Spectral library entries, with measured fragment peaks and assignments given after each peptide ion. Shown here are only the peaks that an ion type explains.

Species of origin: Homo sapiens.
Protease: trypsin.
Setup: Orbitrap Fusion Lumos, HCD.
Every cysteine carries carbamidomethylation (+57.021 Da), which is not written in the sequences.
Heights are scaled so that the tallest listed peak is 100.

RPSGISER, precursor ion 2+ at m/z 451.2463
picco 102.055: 5 imm(E)
picco 112.087: 15 imm(R-NH3)
picco 157.097: 3 PS-CO internal
picco 157.109: 25 y1-H2O
picco 158.093: 16 y1-NH3
picco 175.119: 72 y1
picco 185.092: 3 PS internal
picco 189.087: 4 SE-CO internal
picco 217.082: 8 SE internal
picco 224.104: 3 PSG-H2O internal
picco 237.135: 11 b2-NH3
picco 242.114: 8 PSG internal
picco 254.162: 5 b2
picco 287.136: 5 y2-NH3
picco 304.162: 3 y2
picco 355.199: 3 PSGI internal
picco 373.196: 14 y7++
picco 374.168: 9 y3-NH3
picco 381.189: 5 b4-NH3
picco 391.195: 6 y3
picco 398.216: 15 b4
picco 442.242: 43 parent-H2O++
picco 442.735: 100 parent-NH3++
picco 483.305: 18 a5
picco 494.273: 5 b5-NH3
picco 504.279: 3 y4
picco 511.300: 17 b5
picco 561.300: 14 y5
picco 570.338: 7 a6
picco 580.322: 8 b6-H2O
picco 581.308: 6 b6-NH3
picco 598.332: 15 b6
picco 630.322: 4 y6-H2O
picco 648.332: 29 y6
picco 699.380: 25 a7
picco 709.363: 4 b7-H2O
picco 710.351: 6 b7-NH3
picco 727.374: 35 b7
picco 745.385: 73 y7
ID confidence: very strong